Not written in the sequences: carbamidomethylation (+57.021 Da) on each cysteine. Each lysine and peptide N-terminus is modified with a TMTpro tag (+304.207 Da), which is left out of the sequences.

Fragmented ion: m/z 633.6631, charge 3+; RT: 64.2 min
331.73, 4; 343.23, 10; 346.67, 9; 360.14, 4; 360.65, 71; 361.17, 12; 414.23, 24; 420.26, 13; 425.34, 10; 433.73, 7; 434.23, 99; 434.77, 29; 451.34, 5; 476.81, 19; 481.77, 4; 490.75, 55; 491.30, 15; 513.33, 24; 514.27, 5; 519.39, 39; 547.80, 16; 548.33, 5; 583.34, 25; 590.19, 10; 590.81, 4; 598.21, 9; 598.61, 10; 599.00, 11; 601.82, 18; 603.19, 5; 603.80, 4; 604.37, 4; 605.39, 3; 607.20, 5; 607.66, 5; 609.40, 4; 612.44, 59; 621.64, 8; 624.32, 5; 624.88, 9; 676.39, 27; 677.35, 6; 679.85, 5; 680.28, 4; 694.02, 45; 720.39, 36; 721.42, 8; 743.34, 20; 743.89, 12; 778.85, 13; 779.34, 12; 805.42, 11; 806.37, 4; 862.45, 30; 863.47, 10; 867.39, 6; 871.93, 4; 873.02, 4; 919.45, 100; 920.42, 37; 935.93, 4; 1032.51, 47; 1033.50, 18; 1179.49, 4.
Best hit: YDHFIGGEYVAPAR (confident, 99%)
Monoisotopic mass: 1897.9647 Da
Precursor error: +1.4 ppm
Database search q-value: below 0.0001
Taxon: Streptomyces formicae
Neutral mass: 1897.967 Da
Residues whose order the peaks leave open: Y1-D2, P12-R14
Marked peaks: y3 +PAR at 343.23, y4 +A at 414.23, y5 +V at 513.33, y6 +Y at 676.39, y7 +E at 805.42, y8 +G at 862.45, y9 +G at 919.45, y10 +I at 1032.51, y11 +F at 1179.49, y11^2+ at 590.19, b2 +YD at 583.34, b3 +H at 720.39, b3^2+ at 360.65, b4 +F at 867.39, b4^2+ at 434.23, b5^2+ +I at 490.75, b6^2+ +G at 519.39, b7^2+ +G at 547.80, b8^2+ +E at 612.44, b9^2+ +Y at 694.02, b10^2+ +V at 743.34, b11^2+ +A at 778.85, y9-H2O^2+ at 451.34, y5 isotope at 514.27, y6 isotope at 677.35, b3 isotope at 721.42, y7 isotope at 806.37, y8 isotope at 863.47, y9 isotope at 920.42, y10 isotope at 1033.50

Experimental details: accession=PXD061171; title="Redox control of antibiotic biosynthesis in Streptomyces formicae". Organism of origin: Streptomyces formicae. Conditions of this sample: material: whole-cell biomass; medium: SFM agar; time: 5 days growth. The enzyme used for digestion was trypsin. Spectra were recorded on Orbitrap Eclipse using CID fragmentation. MS2 resolution: low (0.5 m/z tolerance).